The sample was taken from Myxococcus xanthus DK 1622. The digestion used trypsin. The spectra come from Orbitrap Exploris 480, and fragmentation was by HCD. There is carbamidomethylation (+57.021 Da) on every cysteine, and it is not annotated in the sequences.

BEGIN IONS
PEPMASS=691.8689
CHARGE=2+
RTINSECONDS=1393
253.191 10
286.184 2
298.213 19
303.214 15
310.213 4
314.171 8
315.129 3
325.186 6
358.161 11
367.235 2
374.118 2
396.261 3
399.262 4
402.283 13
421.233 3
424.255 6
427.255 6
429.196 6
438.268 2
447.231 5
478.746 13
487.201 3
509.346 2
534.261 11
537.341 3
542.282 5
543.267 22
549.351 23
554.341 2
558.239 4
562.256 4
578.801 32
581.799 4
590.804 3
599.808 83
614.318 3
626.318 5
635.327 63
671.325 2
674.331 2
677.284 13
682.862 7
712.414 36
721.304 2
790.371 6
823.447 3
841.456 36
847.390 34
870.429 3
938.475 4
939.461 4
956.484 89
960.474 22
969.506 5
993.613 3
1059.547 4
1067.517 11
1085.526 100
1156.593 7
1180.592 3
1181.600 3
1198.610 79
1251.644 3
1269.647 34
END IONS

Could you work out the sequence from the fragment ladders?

Neutral mass 1381.723 Da (precursor m/z 691.8689, 2+).

Series: y; read from: C-terminus; start: water plus a proton (19.018):
y2 303.214: +284.196 = a mass that would fit K + R
y3 402.283: +99.069 = V
y4 549.351: +147.068 = F
y5 712.414: +163.063 = Y
y6 841.456: +129.042 = E
y7 956.484: +115.028 = D
y8 1085.526: +129.042 = E
y9 1198.610: +113.084 = L/I
y10 1269.647: +71.037 = A
Taking the last y ion from MH+ leaves 113.08 = L/I

b ladder, read from the N-terminal end, beginning with a proton (1.007):
b? 298.213: +297.206 = an unassigned stretch
b? 427.255: +129.042 = E
b? 542.282: +115.027 = D
b? 671.325: +129.043 = E

So far the sequence reads LALEDEYFV[284.196], with masses in place of the unread parts. Leu and Ile weigh the same, so both are written L.

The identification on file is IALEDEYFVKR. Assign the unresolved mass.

KR accounts for the 284.196 gap (calc. 284.196).
Whole peptide: calculated 1381.724 Da, measured 1381.723.

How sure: 0.99
Annotated peaks: 286.184 y2-NH3, 298.213 b3, 303.214 y2, 314.171 internal-ALE, 358.161 internal-LED, 374.118 internal-EDE, 399.262 a4, 402.283 y3, 421.233 y6++, 427.255 b4, 429.196 internal-ALED, 478.746 y7++, 487.201 internal-LEDE, 534.261 y8-H2O++, 542.282 b5, 543.267 y8++, 549.351 y4, 590.804 y9-H2O++, 599.808 y9++, 626.318 y10-H2O++, 635.327 y10++, 671.325 b6, 682.862 prec-H2O++, 712.414 y5, 823.447 y6-H2O, 841.456 y6, 938.475 y7-H2O, 939.461 y7-NH3, 956.484 y7, 1067.517 y8-H2O, 1085.526 y8, 1180.592 y9-H2O, 1181.600 y9-H2O 13C, 1198.610 y9, 1251.644 y10-H2O, 1269.647 y10